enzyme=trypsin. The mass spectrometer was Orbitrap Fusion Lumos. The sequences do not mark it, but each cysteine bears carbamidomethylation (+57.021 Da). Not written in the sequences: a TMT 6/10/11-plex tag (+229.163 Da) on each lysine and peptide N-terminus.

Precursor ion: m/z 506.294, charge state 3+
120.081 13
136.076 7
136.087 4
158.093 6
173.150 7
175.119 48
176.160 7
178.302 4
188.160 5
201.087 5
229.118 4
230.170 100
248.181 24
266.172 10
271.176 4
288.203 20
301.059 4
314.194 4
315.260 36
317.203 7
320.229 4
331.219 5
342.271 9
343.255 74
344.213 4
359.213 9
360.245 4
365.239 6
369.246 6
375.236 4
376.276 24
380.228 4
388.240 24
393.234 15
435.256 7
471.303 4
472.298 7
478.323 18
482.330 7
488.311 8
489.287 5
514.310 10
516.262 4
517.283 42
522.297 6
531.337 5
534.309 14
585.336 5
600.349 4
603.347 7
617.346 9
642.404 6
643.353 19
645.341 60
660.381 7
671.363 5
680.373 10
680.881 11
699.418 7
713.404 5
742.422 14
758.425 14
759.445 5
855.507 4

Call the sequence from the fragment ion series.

With m/z 506.294 and charge 3+, the precursor has a neutral mass of 1515.860 Da.

y series read C-terminus first; origin at water plus a proton (19.018):
y1 175.119: +156.101 = R
y2 331.219: +156.100 = R
y4 531.337: +200.118 = perhaps L/I + S, or T + V (order unknown)
y5 660.381: +129.044 = E
y6 759.445: +99.064 = V
Last y ion to whole peptide (MH+): 757.42 = residues left unassigned

b series from the N-terminal end, starting value H+ (1.007):
b1 317.203: +316.196 = S with the terminal +229.16
b2 388.240: +71.037 = A
b3 517.283: +129.043 = E
b4 645.341: +128.058 = Q
b5 758.425: +113.084 = L/I

Putting the steps together: SAEQLVE(200.118 Da)RR. This is not a full sequence. Leu and Ile weigh the same, so both are written L.

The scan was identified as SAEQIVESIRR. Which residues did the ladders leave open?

- SI: calculated 200.116, observed 200.118
Total: 1515.857 Da calculated, 1515.860 Da from the precursor.

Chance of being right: 99%
Peak identities: y1 = 175.119 | y2 = 331.219 | y4 = 531.337 | y4^2 = 266.172 | y5 = 660.381 | y6 = 759.445 | y6^2 = 380.228 | b1 = 317.203 | b2 = 388.240 | b3 = 517.283 | b4 = 645.341 | b5 = 758.425 | y1-NH3 = 158.093 | y2-NH3 = 314.194 | y4-NH3 = 514.310 | y5-NH3 = 643.353 | y6-NH3 = 742.422 | y7-NH3 = 855.507 | a2 = 360.245 | a3 = 489.287 | a4 = 617.346 | cleaved tag = 230.170